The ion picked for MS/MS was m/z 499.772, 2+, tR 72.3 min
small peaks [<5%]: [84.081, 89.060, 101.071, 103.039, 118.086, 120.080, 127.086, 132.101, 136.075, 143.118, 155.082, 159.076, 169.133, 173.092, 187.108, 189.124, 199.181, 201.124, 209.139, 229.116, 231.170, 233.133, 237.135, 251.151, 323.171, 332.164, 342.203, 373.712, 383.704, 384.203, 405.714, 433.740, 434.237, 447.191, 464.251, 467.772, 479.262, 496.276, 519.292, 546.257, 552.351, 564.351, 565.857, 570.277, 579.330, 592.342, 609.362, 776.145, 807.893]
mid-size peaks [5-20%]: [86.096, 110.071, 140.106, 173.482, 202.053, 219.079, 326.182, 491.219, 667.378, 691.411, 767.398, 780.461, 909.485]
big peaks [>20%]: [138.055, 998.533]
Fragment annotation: 998.533 precursor | 780.461 y7 | 86.096 L/I immonium | 110.071 H immonium | 219.079 b2 | 909.485 b8 | 667.378 y6 | 326.182 y3 | 609.362 b6-CH4SO | 467.772 precursor-CH4SO^2 | 464.251 y8^2 | 552.351 y5 | 332.164 b3 | 479.262 int. DLLH | 155.082 b2-CH4SO | 342.203 int. LDL | 405.714 b7^2 | 189.124 y2 | 496.276 b5-CH4SO | 447.191 b4
Proposed sequence: AM[Oxidation]LDLLHVA, 99%
Elemental formula: C44H75N11O13S; Intensity explained: 57%; Species: Homo sapiens; Residues the ladder does not order: none

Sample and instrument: The origin of the sample is Homo sapiens. Prep note: protease digestion skipped. The instrument was Orbitrap Fusion.